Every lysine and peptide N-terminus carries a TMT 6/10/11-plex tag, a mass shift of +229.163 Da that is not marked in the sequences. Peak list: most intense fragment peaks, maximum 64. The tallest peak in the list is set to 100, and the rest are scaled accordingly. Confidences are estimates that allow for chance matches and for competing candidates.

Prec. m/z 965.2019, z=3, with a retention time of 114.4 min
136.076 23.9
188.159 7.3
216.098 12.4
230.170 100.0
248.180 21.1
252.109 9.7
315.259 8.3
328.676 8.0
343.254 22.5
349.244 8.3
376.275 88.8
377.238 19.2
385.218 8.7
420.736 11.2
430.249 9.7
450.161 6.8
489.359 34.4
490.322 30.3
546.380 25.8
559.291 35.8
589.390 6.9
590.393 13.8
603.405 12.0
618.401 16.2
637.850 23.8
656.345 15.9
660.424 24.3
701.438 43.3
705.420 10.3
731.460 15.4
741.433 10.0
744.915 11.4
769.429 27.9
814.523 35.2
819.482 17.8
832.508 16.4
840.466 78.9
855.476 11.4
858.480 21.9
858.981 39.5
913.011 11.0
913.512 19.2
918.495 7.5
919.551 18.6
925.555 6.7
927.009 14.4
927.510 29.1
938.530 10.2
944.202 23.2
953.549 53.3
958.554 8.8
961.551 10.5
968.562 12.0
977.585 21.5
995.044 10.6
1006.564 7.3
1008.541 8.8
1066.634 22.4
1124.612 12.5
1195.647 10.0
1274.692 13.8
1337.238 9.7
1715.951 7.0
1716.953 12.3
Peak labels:
cleaved tag: 230.170
y1: 376.275
y4-CH4SO: 701.438
b13(2+)+i: 858.981
y5-CH4SO: 814.523
y2: 489.359
b2: 490.322
b14(2+)+i: 927.510
Imm-Y: 136.076
b9(2+): 637.850
b13(2+): 858.480
y6-CH4SO: 977.585
b1: 377.238
b5: 819.482
y3: 618.401
b14(2+): 927.009
b9: 1274.692
b13+i: 1716.953
b3: 603.405
b11(2+): 744.915
b6-NH3: 958.554
b15(2+): 1008.541
a1: 349.244
b14-NH3(2+): 918.495
b13: 1715.951
Putative peptide: FLITDRPSDITINHYIM[+15.9949]ELK (very high, 99%)
Modified residues: oxidation on M17 | Formula: C126[13C]8H215N29[15N]2O37S | Matched intensity: 50% | Backbone bonds with an ion: 12 of 19 | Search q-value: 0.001 | Species: Drosophila melanogaster | Neutral mass: 2892.584 Da | Order not fixed by the main ion series: T4-D5, R6-D9, I10-T11, I12-N13, I16-M17

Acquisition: Origin (species): Drosophila melanogaster. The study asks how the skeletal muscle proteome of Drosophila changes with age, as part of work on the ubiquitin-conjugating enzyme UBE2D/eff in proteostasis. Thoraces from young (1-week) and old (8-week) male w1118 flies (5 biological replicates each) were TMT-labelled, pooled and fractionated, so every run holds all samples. Recorded for this sample: run type: fraction series; strain: w1118; material: thorax (skeletal muscle), male; mixed conditions: age 1 week and 8 weeks; fraction: 8. The peptides result from digestion with trypsin. Instrument = Orbitrap Fusion; fragmentation = HCD.